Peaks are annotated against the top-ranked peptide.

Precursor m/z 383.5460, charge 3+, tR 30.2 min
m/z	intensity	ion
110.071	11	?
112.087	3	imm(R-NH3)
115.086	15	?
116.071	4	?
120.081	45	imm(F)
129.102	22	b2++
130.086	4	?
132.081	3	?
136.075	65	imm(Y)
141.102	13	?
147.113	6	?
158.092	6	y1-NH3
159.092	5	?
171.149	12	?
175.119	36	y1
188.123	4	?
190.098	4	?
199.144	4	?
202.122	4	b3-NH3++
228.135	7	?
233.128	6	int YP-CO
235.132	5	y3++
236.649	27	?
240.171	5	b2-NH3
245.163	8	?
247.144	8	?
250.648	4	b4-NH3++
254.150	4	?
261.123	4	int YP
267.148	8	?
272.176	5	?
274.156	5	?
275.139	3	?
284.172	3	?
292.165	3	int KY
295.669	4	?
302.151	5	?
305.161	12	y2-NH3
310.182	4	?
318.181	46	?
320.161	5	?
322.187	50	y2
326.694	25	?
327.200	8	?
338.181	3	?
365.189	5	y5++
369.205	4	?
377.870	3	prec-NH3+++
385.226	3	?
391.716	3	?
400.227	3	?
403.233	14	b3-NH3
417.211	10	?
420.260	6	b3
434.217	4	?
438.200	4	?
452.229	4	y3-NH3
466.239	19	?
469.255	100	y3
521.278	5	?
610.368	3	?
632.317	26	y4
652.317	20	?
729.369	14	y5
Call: KKYPYFFR - near certain
Mods: none | Elemental formula: C59H81N13O11 | Calculated mass: 1147.6179 Da | Mass error: -1.5 ppm | Intensity explained: 56% | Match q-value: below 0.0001 | Observed mass: 1147.616 Da | Order not shown by the fragments: none

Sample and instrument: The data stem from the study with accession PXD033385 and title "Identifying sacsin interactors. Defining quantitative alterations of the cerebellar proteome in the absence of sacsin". The study covers Homo sapiens and Mus musculus. Mouse cerebellum lysed in 8 M urea, in-solution trypsin digestion, label-free nLC-ESI-MS/MS on Orbitrap Exploris 480; sacsin immunoprecipitation eluates from differentiated SH-SY5Y cells analysed on Q Exactive HF. Experimental condition: strain: C57BL/6; material: cerebellum; genotype: wild type; extract: whole tissue lysate (8 M urea); method: Orbitrap Exploris 480. The digestion used trypsin. Note that fragmentation was by HCD.